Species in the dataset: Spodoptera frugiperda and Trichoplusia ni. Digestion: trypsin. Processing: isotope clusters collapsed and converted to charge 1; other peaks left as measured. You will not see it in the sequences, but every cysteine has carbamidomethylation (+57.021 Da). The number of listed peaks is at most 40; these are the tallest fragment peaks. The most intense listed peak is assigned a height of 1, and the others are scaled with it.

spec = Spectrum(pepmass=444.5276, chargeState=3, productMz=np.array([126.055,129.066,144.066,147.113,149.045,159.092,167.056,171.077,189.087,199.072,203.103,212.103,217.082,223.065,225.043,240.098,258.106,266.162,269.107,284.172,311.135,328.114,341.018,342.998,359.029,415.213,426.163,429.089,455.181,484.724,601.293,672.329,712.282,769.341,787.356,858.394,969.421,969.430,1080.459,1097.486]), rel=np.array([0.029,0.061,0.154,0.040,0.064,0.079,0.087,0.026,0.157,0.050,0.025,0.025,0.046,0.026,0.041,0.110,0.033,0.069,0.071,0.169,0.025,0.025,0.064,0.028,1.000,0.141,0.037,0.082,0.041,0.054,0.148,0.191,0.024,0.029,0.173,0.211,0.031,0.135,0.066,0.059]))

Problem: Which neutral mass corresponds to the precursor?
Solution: Using (m/z − 1.00728) × 3, the mass is 1330.561 Da.

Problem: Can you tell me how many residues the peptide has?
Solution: Residue count: 11.

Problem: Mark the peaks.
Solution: 147.113 [y1]; 284.172 [y2]; 415.213 [y3]; 601.293 [y4]; 672.329 [y5]; 787.356 [y6]; 858.394 [y7]; 217.082 [b2]; 266.162 [y2-H2O]; 769.341 [y6-H2O]; 969.421 [y8-NH3]; 484.724 [y8-H2O++]; 1097.486 [y9-H2O]; 199.072 [b2-H2O]; 328.114 [b3-H2O]; 189.087 [a2]; 269.107 [MH internal]; 159.092 [imm. W]

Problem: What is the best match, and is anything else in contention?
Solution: DTEQADAWMHK [secure, 99%]

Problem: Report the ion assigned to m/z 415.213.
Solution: m/z 415.213 is assigned as y3, that is, the last 3 residues (MHK), charge 1+.

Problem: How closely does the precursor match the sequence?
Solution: Calculated m/z 444.5277 implies an error of -0.2 ppm.